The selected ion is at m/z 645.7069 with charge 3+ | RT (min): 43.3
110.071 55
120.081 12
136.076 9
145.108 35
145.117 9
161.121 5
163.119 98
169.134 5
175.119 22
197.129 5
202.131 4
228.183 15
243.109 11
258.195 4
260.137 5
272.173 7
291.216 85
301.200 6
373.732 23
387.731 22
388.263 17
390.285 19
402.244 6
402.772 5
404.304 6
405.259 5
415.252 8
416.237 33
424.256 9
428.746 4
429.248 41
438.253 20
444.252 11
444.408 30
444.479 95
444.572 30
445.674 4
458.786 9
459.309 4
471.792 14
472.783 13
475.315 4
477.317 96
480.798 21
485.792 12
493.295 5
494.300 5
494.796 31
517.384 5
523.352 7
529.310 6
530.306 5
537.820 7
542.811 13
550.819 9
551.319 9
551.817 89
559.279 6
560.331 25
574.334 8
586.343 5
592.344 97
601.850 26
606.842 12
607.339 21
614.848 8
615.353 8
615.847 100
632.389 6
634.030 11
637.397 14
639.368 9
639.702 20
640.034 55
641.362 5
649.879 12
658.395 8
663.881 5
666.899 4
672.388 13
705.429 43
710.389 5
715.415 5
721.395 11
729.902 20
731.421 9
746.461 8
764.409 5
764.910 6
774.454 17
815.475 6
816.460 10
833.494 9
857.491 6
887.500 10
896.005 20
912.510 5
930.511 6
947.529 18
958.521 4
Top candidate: (itraq4)-GYK(itraq4)HTLNQIDSVK(itraq4) (99%)
Formula: C78[13C]9H143N22[15N]3O24; Calculated monoisotopic mass: 1934.0951 Da; Precursor mass error: +2.0 ppm; Bond coverage: 11 of 12; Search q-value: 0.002; Protein: Alpha-2-HS-glycoprotein (AHSG, P12763); Protein's organism: Bos taurus; Measured neutral mass: 1934.099 Da; Stretches of unproven order: Y2-K3
Annotated peaks:
mz,ion
110.071,H immonium
136.076,Y immonium
145.108,whole tag
202.131,b1
243.109,internal NQ
291.216,y1
387.731,b4^2
390.285,y2
429.248,b5-H2O^2
438.253,b5^2
459.309,y3-H2O
477.317,y3
485.792,b6-H2O^2
494.796,b6^2
542.811,b7-H2O^2
551.817,b7^2
574.334,y4-H2O
592.344,y4
606.842,b8-H2O^2
607.339,b8-NH3^2
615.847,b8^2
637.397,b3
639.702,precursor-H2O^3
640.034,precursor-NH3^3
663.881,b9-NH3^2
672.388,b9^2
705.429,y5
721.395,b10-NH3^2
729.902,b10^2
746.461,a4
764.409,b11-H2O^2
764.910,b11-NH3^2
774.454,b4
815.475,y6-H2O
816.460,y6-NH3
833.494,y6
857.491,b5-H2O
930.511,y7-NH3
947.529,y7

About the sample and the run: Species of origin: Homo sapiens. Conditions of this sample: strain: HCT116; material: cells; health: colorectal cancer; itraq mix: metastatic clone (116, 117) vs non-metastatic parent clone (114, 115). The proteins underwent trypsin digestion. Instrument: LTQ Orbitrap Velos.